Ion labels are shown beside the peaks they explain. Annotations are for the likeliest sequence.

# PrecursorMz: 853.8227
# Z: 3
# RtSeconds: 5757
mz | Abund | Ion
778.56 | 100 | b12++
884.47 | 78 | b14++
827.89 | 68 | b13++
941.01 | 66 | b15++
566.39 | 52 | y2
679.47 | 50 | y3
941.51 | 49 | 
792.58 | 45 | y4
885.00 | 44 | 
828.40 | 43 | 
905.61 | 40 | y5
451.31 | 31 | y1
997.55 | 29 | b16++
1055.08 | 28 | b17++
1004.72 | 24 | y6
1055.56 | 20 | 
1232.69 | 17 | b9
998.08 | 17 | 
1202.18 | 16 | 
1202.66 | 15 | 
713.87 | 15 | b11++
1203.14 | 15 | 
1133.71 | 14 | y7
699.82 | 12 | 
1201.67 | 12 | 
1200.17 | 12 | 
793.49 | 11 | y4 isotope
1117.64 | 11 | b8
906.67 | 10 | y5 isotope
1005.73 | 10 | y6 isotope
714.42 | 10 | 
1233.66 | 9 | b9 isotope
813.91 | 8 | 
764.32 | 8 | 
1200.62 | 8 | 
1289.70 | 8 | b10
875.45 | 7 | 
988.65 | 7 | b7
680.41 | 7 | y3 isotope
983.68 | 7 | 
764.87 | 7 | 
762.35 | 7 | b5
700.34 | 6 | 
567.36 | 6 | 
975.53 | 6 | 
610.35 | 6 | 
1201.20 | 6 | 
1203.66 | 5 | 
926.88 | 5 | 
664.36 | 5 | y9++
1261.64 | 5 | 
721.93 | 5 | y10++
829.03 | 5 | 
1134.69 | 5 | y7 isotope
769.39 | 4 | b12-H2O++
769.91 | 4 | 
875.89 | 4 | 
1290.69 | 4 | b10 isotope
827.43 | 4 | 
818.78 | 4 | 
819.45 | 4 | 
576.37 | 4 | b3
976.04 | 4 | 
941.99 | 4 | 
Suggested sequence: [TMTpro]-SIAGELLEN[Deamidated]GHEVLLIDK[TMTpro] 99%
Elemental formula: C102[13C]14H193N23[15N]4O36
Monoisotopic mass: 2558.4453 Da
Intensity explained: 66%
Observed mass: 2558.446 Da

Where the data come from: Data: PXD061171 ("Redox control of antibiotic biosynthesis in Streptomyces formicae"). The specimen is from Streptomyces formicae. The sample: material: whole-cell biomass; medium: SFM agar; time: 5 days growth. The peptides result from digestion with trypsin. Spectra were acquired by CID fragmentation; the instrument was Orbitrap Eclipse. Expect fragment mass errors of up to 0.5 m/z.